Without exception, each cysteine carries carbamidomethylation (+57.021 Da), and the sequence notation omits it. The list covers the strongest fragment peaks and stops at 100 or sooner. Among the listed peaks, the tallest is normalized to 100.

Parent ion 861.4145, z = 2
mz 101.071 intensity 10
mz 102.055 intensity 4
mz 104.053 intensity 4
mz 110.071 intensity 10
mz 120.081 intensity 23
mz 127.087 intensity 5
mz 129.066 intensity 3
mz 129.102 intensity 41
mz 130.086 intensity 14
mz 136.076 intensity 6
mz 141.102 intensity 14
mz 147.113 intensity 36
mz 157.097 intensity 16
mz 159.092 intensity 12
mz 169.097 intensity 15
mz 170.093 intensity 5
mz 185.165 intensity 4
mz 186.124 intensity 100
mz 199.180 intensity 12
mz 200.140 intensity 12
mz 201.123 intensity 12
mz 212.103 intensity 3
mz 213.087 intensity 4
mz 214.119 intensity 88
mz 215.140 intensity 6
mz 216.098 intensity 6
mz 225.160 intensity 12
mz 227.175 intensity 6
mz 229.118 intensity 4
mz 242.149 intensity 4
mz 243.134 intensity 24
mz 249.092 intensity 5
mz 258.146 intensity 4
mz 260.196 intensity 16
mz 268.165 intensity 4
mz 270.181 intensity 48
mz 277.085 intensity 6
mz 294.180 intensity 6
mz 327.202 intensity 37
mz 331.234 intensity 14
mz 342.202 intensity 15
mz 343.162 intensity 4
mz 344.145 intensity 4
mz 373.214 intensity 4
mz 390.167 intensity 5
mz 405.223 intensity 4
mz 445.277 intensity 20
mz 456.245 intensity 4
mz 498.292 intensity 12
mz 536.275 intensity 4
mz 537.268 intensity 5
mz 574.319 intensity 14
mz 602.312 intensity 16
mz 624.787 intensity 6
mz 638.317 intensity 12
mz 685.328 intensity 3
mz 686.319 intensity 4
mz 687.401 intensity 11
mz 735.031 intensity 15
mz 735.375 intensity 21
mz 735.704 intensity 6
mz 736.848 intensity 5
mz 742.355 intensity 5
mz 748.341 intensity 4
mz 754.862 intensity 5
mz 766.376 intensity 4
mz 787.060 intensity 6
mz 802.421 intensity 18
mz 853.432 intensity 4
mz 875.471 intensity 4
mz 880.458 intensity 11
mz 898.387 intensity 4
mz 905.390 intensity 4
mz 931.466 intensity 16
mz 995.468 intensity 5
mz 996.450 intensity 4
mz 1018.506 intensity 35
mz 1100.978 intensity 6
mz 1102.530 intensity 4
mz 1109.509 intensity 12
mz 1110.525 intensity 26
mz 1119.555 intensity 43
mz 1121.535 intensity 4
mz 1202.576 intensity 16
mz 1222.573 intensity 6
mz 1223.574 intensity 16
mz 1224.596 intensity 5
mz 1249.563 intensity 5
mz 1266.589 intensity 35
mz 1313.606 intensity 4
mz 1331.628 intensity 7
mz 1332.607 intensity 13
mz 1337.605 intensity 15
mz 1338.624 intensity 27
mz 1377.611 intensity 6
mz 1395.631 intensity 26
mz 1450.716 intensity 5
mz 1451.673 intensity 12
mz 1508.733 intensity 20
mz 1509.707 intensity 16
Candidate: NVLEM(ox)TSEDLENALK (confident, 99%)
Chemical formula: C71H120N18O29S; Theoretical neutral mass: 1720.8189 Da; Matched intensity: 51%
Ion assignments: 186.124 -> a2; 214.119 -> b2; 1119.555 -> y10; 129.102 -> y1-H2O; 327.202 -> b3; 147.113 -> y1; 1266.589 -> y11; 1018.506 -> y9; 1395.631 -> y12; 243.134 -> int LE; 445.277 -> y4; 260.196 -> y2; 931.466 -> y8; 342.202 -> int VLE; 130.086 -> y1-NH3; 331.234 -> y3; 574.319 -> y5; 201.123 -> int DL-CO; 687.401 -> y6; 1331.628 -> y12-CH4SO; 277.085 -> int EM(ox); 1377.611 -> y12-H2O; 215.140 -> int LE-CO; 624.787 -> y11-H2O++; 390.167 -> int LEM(ox); 754.862 -> y13++; 1249.563 -> y11-NH3; 249.092 -> int M(ox)T; 456.245 -> b4; 686.319 -> b6-H2O; 229.118 -> int DL; 102.055 -> immonium E; 104.053 -> immonium M; 1102.530 -> y10-NH3

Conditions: The sample was obtained from Homo sapiens. Conditions of this sample: method: Q Exactive, LC-MS/MS. Note that fragmentation was by HCD.